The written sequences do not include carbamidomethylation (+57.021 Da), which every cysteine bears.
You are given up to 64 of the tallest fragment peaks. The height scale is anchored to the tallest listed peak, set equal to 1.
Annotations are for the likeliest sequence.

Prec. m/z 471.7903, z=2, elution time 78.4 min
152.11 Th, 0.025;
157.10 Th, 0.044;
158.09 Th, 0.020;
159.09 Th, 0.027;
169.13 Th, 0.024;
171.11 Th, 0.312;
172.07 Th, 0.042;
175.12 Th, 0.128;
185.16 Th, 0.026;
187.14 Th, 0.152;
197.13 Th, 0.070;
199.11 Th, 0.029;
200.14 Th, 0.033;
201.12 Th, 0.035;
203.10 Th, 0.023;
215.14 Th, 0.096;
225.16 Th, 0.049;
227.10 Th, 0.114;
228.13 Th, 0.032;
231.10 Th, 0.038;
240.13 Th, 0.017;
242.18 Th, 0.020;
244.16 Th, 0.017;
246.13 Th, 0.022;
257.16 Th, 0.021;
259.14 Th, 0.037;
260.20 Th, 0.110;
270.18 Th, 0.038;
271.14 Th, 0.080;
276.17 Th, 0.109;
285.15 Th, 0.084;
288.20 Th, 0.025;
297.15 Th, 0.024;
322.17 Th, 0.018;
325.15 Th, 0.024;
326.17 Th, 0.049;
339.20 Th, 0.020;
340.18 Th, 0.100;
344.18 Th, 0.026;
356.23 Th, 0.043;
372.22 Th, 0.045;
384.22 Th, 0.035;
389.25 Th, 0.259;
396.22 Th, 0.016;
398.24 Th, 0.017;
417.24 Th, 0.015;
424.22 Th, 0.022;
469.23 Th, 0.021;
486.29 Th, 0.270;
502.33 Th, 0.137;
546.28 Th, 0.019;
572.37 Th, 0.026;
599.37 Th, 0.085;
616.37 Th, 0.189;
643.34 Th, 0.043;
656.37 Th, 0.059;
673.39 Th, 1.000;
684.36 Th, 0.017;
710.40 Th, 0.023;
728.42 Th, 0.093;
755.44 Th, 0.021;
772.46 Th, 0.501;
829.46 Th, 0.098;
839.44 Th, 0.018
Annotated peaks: 175.12 [y1] | 276.17 [y2] | 389.25 [y3] | 502.33 [y4] | 616.37 [y5] | 673.39 [y6] | 772.46 [y7] | 171.11 [b2] | 270.18 [b3] | 158.09 [y1-NH3] | 259.14 [y2-NH3] | 372.22 [y3-NH3] | 656.37 [y6-NH3] | 755.44 [y7-NH3] | 424.22 [b5-NH3] | 242.18 [a3] | 157.10 [VG internal] | 172.07 [GN internal] | 187.14 [IT-CO internal] | 197.13 [IT-H2O internal] | 200.14 [NI-CO internal] | 215.14 [IT internal] | 228.13 [NI internal] | 271.14 [VGN internal] | 285.15 [GNI internal] | 384.22 [LVGN internal] | 398.24 [GNII internal]
Best match: GLVGNIITR
Assignment confidence: confident
Not ruled out: n/a
Mods: none
Formula: C41H75N13O12
Calculated mass: 941.5658 Da
Precursor mass error: +0.2 ppm
Explained intensity: 68%
Bonds covered: 7 of 8
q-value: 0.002
Observed mass: 941.566 Da

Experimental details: The proteins were cleaved with trypsin. Spectrometer: Q Exactive.